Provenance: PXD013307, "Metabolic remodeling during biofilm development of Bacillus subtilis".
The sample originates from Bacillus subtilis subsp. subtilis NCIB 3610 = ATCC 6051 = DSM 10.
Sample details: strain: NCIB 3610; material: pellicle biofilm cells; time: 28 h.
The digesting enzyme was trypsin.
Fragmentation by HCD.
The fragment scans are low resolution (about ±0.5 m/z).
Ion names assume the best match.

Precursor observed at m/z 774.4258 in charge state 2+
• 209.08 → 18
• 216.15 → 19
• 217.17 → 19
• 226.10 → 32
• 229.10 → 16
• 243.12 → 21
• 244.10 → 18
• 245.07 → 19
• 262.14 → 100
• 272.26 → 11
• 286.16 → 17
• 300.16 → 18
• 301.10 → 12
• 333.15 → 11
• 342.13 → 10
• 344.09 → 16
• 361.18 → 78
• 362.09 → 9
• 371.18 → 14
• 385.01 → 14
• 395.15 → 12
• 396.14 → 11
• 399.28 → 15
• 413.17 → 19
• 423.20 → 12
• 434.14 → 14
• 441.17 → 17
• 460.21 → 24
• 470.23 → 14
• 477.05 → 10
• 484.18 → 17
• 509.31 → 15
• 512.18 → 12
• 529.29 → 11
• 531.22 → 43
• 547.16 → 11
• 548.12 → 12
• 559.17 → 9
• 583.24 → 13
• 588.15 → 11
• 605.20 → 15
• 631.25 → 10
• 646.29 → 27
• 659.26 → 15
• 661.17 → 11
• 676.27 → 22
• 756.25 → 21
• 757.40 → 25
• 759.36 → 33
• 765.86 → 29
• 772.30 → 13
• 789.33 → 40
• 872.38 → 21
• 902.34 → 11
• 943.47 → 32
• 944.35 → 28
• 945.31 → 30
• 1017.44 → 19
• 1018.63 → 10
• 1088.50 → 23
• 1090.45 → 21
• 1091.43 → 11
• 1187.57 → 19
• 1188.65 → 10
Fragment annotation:
y2 +DK: 262.14
y3 +V: 361.18
y4 +V: 460.21
y5 +A: 531.22
y6 +D: 646.29
y7 +I: 759.36
y8 +I: 872.38
y9 +A: 943.47
y10 +F: 1090.45
b2 +KN: 243.12
b3 +T: 344.09
b5 +NF: 605.20
b6 +A: 676.27
b7 +I: 789.33
b9 +ID: 1017.44
b10 +A: 1088.50
b11 +V: 1187.57
y2-NH3: 245.07
b2-NH3: 226.10
b4-NH3: 441.17
b5-NH3: 588.15
b6-NH3: 659.26
b7-NH3: 772.30
y3 iso1: 362.09
b9 iso1: 1018.63
y10 iso1: 1091.43
b11 iso1: 1188.65
Top candidate: KNTNFAIIDAVVDK, very high, 99%
Modifications: none
Backbone bonds with an ion: 11 of 13
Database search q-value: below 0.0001
From protein: ABC transporter guanosine-binding protein NupN (nupN, O05252)
Residues: 124-137
Organism: Bacillus subtilis
Order not shown by the fragments: K1-N2, D13-K14